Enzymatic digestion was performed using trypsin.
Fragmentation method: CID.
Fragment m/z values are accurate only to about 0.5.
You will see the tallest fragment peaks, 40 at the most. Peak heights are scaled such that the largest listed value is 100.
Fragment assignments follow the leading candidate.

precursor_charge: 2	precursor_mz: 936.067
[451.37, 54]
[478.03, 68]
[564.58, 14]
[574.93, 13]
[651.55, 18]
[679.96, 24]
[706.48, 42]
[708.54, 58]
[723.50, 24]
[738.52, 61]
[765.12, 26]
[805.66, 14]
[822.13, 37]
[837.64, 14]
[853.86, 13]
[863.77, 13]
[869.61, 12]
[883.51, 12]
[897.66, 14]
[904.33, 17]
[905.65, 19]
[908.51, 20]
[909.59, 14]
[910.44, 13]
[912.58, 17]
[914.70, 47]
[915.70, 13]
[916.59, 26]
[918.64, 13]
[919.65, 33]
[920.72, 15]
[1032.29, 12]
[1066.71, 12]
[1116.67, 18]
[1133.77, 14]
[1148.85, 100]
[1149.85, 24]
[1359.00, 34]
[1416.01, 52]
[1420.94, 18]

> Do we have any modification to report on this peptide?
Yes, the peptide is modified: a TMTpro tag on K15.

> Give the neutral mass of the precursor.
1870.119 Da, obtained as 2 × (m/z − 1.00728).

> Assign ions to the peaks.
451.37 (y1); 564.58 (y2); 574.93 (y8++); 651.55 (y3); 679.96 (y10++); 706.48 (b7-NH3); 708.54 (y11++); 723.50 (b7); 738.52 (y4); 765.12 (y12++); 822.13 (y13++); 837.64 (y5); 905.65 (a9); 916.59 (b9-NH3); 1116.67 (b11-NH3); 1133.77 (b11); 1148.85 (y8); 1149.85 (y8 M+1); 1359.00 (y10); 1416.01 (y11); 1420.94 (b14)

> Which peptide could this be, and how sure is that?
VENIGPLPITVSSLK[TMTpro]
Estimated confidence: very strong
Lower-ranked matches: -

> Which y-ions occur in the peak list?
y1, y2, y3, y4, y5, y8, y10, y11, y12 and y13.

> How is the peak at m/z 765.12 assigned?
m/z 765.12 is y12++: the last 12 residues (IGPLPITVSSLK), charge 2+.